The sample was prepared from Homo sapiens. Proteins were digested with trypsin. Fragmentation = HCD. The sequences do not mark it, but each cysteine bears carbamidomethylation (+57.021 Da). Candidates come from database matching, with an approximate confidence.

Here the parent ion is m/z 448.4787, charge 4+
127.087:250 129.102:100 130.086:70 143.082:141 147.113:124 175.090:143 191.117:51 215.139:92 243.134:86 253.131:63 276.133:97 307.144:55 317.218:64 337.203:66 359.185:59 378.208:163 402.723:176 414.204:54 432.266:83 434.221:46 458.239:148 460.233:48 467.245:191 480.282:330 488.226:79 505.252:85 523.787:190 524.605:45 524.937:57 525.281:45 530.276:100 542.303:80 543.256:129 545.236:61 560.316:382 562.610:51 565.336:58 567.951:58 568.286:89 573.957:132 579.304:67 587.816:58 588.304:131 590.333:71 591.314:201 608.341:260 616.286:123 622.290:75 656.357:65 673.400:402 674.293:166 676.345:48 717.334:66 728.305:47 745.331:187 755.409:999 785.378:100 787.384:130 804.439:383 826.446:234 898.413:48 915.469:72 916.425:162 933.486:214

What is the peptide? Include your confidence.
AMREQELEMLQREK, 0.99

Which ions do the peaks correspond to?
m/z 147.11: y1+
m/z 560.32: y4+
m/z 673.40: y5+
m/z 337.20: y5++
m/z 804.44: y6+
m/z 402.72: y6++
m/z 933.49: y7+
m/z 467.25: y7++
m/z 523.79: y8++
m/z 588.30: y9++
m/z 530.28: y12+++
m/z 573.96: y13+++
m/z 359.19: b3+
m/z 488.23: b4+
m/z 616.29: b5+
m/z 745.33: b6+
m/z 129.10: y1-H2O+
m/z 130.09: y1-NH3+
m/z 542.30: y4-H2O+
m/z 915.47: y7-H2O+
m/z 458.24: y7-H2O++
m/z 579.30: y9-H2O++
m/z 728.31: b6-NH3+
m/z 175.09: a2+
m/z 460.23: a4+
m/z 717.33: a6+
m/z 215.14: int EL-CO
m/z 243.13: int EL
m/z 543.26: int REQE

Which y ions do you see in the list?
y1, y4, y5, y6, y7, y8, y9, y12 and y13.